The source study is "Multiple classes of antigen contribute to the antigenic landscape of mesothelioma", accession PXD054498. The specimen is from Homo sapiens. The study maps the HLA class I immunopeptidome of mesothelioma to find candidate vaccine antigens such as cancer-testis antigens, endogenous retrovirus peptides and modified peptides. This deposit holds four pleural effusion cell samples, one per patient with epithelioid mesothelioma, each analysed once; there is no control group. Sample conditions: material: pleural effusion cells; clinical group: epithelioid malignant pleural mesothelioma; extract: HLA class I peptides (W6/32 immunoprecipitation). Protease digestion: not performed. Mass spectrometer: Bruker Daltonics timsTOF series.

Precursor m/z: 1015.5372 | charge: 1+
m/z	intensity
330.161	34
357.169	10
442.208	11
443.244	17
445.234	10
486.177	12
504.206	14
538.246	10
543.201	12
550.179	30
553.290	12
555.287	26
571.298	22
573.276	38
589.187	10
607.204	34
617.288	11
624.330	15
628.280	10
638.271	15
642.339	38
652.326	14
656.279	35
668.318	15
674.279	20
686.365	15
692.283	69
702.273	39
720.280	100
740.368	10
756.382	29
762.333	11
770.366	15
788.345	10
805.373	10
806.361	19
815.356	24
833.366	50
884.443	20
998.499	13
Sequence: SEILQANQL
ID confidence: firm
Alternative assignments: none found
PTMs: none; Elemental formula: C43H74N12O16; Monoisotopic mass: 1014.5346 Da; Precursor mass error: -4.6 ppm; Share of listed intensity explained: 29%; Bonds covered: 6 of 8; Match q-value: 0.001; Protein's organism: Homo sapiens; Stretches of unproven order: S1-I3
Peak assignments: 330.161 [b(3)+], 443.244 [b(4)+], 445.234 [y(4)+], 553.290 [b(5)-H2O+], 571.298 [b(5)+], 573.276 [y(5)+], 624.330 [b(6)-H2O+], 642.339 [b(6)+], 686.365 [y(6)+], 756.382 [b(7)+], 884.443 [b(8)+], 998.499 [precursor-NH3+]